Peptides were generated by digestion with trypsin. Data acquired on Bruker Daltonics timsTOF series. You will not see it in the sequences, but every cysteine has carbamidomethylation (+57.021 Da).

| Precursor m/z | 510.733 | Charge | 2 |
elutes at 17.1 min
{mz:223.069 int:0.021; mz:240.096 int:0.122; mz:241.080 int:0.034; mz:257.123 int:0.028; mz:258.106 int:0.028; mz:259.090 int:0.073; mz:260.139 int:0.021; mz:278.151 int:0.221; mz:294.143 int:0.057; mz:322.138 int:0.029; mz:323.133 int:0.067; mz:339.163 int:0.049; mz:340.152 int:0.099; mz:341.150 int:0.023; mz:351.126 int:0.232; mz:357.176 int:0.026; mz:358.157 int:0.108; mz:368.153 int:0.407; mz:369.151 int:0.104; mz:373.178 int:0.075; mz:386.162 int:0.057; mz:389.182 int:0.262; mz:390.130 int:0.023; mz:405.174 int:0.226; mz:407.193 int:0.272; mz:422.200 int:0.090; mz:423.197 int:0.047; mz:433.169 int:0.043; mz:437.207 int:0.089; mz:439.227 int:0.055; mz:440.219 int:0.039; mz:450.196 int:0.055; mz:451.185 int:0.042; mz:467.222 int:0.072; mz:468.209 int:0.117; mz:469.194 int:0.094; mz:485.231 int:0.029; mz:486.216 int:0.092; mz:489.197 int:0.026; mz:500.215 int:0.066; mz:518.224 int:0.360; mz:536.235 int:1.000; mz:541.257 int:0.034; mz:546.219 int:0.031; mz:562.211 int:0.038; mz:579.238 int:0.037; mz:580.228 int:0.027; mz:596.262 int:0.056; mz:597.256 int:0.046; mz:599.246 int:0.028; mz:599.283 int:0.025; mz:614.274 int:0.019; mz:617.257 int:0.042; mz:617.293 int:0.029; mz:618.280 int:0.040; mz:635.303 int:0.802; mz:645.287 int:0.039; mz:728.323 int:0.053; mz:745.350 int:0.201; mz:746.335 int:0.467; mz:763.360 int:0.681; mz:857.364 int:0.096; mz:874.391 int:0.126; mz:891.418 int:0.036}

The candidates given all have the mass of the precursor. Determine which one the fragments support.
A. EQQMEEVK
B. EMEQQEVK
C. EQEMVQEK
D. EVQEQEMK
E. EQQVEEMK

E - EQQVEEMK.

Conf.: confident, 99%
Ion assignments: y2 at 278.151, y3 at 407.193, y4 at 536.235, y5 at 635.303, y6 at 763.360, y7 at 891.418, b2 at 258.106, b3 at 386.162, b4 at 485.231, b5 at 614.274, y2-H2O at 260.139, y3-H2O at 389.182, y4-H2O at 518.224, y5-H2O at 617.293, y5-NH3 at 618.280, y6-H2O at 745.350, y6-NH3 at 746.335, y6-H2O^2 at 373.178, y7-NH3 at 874.391, y7-H2O^2 at 437.207, b2-H2O at 240.096, b2-NH3 at 241.080, b3-H2O at 368.153, b4-H2O at 467.222, b4-NH3 at 468.209, b5-H2O at 596.262, QQ internal at 257.123, EE internal at 259.090, QVE-H2O internal at 339.163, QVE internal at 357.176, VEE internal at 358.157, EEM internal at 390.130, QVEE internal at 486.216, VEEM internal at 489.197